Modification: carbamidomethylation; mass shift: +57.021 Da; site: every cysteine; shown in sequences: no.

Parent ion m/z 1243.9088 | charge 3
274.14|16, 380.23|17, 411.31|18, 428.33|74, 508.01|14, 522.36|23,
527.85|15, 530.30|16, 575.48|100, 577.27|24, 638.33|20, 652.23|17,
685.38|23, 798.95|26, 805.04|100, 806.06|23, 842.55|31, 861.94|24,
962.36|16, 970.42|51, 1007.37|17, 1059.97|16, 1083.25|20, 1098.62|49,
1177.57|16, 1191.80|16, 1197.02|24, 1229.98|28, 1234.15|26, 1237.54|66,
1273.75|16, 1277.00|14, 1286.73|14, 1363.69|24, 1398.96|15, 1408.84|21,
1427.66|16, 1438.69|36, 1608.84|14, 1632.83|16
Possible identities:
#1 [Carbamyl]-VIDGFMAQTGDPTGTGSGGSELPDLNAEFNAEPHVR (40%)
Measured neutral mass: 3728.705 Da
Interpreted peaks:
274.14|16 y_2, 380.23|17 ?, 411.31|18 y_3, 428.33|74 b_4, 508.01|14 ?, 522.36|23 ?,
527.85|15 ?, 530.30|16 ?, 575.48|100 b_5, 577.27|24 ?, 638.33|20 b_12++, 652.23|17 ?,
685.38|23 ?, 798.95|26 ?, 805.04|100 y_14++, 806.06|23 ?, 842.55|31 ?, 861.94|24 ?,
962.36|16 ?, 970.42|51 ?, 1007.37|17 ?, 1059.97|16 ?, 1083.25|20 ?, 1098.62|49 y_9,
1177.57|16 y_23++, 1191.80|16 ?, 1197.02|24 y_35+++, 1229.98|28 ?, 1234.15|26 ?, 1237.54|66 ?,
1273.75|16 ?, 1277.00|14 y_25++, 1286.73|14 ?, 1363.69|24 ?, 1398.96|15 ?, 1408.84|21 ?,
1427.66|16 ?, 1438.69|36 ?, 1608.84|14 y_14, 1632.83|16 ?

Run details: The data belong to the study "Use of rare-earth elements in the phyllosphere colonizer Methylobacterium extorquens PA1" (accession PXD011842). Taxonomy: Methylorubrum extorquens PA1. The sample: strain: PA1; material: bacterial cells. Proteolytic enzyme: trypsin. Instrument used: Orbitrap Fusion. Fragmentation used: HCD. The fragment scans are low resolution (about ±0.5 m/z).